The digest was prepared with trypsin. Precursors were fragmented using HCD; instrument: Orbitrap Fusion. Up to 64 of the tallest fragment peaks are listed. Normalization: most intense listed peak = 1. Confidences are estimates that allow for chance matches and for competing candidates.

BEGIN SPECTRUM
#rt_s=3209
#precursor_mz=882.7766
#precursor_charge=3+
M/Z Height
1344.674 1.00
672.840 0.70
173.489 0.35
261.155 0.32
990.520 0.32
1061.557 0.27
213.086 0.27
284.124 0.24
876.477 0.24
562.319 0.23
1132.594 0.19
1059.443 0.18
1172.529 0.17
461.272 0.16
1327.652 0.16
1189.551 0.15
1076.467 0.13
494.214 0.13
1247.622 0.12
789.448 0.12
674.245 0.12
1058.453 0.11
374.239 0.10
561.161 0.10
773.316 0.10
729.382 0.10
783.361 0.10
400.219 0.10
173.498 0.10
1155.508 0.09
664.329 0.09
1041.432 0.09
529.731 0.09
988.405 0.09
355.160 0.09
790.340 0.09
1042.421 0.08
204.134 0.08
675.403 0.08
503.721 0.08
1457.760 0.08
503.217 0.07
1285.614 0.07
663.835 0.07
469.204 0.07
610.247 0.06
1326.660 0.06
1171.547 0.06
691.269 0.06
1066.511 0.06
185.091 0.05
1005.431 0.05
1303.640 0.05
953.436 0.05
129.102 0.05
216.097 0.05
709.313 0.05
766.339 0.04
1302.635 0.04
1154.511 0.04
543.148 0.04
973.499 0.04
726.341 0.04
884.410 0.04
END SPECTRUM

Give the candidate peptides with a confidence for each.
NGDSGM(+15.99)LVNTALLPDAANSNITSIGGK (prob. 99%)

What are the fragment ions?
y1-H2O 129.102; internal PD-CO 185.091; y2 204.134; internal PD 213.086; internal NT 216.097; y3 261.155; internal PDA 284.124; internal PDAA 355.160; y4 374.239; internal NTAL 400.219; y5 461.272; internal PDAAN 469.204; b6-NH3 561.161; y6 562.319; y14-H2O++ 663.835; y14-NH3++ 664.329; y14++ 672.840; b7-NH3 674.245; y7 675.403; b7 691.269; b8-CH4SO 726.341; y15++ 729.382; b8-NH3 773.316; y8 789.448; b8 790.340; y9 876.477; y10-NH3 973.499; b10-NH3 988.405; y10 990.520; b10 1005.431; b11-H2O 1058.453; b11-NH3 1059.443; y11 1061.557; b11 1076.467; y12 1132.594; b12-H2O 1171.547; b12-NH3 1172.529; b12 1189.551; y13 1247.622; b13-NH3 1285.614; b13 1302.635; b13 M+1 1303.640; y14-H2O 1326.660; y14-NH3 1327.652; y14 1344.674; y15 1457.760

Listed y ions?
y2, y3, y4, y5, y6, y7, y8, y9, y10, y11, y12, y13, y14 and y15.

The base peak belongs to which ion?
mz=1344.674; ion=y14; description=the last 14 residues (PDAANSNITSIGGK), charge 1+